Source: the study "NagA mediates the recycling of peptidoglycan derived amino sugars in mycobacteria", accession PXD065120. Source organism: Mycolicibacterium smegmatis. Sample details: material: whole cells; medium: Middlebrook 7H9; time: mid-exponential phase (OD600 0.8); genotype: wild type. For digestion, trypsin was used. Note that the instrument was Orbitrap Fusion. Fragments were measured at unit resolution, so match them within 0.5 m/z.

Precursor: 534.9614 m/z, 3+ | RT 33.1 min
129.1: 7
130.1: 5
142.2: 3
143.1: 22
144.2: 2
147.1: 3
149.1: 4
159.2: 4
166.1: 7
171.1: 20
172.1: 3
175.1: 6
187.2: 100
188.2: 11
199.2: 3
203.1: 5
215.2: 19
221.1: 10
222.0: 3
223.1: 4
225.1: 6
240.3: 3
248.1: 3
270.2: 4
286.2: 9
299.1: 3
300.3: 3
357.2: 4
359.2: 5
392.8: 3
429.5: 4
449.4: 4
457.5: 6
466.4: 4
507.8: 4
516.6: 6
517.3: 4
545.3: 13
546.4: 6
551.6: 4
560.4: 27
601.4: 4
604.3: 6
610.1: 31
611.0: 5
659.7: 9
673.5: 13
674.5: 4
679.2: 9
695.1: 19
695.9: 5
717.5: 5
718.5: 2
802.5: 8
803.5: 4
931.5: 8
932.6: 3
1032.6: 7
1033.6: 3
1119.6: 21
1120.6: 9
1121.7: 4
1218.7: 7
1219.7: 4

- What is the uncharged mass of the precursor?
  1601.862 Da, which is the difference m/z − 1.00728 multiplied by 3.

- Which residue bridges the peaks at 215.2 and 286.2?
  Gap of 71.0 observed, consistent with residue mass 71.0 for alanine (A).

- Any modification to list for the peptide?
  Modifications to report: none.

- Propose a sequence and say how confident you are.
  1. TIAVVSTEEKGEIAR, probability 99%

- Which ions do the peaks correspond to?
  359.2: y3, 545.3: y5, 673.5: y6, 802.5: y7, 931.5: y8, 1032.6: y9, 1119.6: y10, 560.4: y10^2+, 1218.7: y11, 610.1: y11^2+, 659.7: y12^2+, 695.1: y13^2+, 215.2: b2, 286.2: b3, 679.2: b13^2+, 187.2: a2, 546.4: y5 iso1, 674.5: y6 iso1, 803.5: y7 iso1, 932.6: y8 iso1, 1033.6: y9 iso1, 1120.6: y10 iso1, 1219.7: y11 iso1

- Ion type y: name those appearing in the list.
  y3, y5, y6, y7, y8, y9, y10, y11, y12 and y13.

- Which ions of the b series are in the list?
  b2, b3 and b13.

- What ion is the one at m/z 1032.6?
  m/z 1032.6 is identified as y9, representing the last 9 residues (TEEKGEIAR), charge 1+.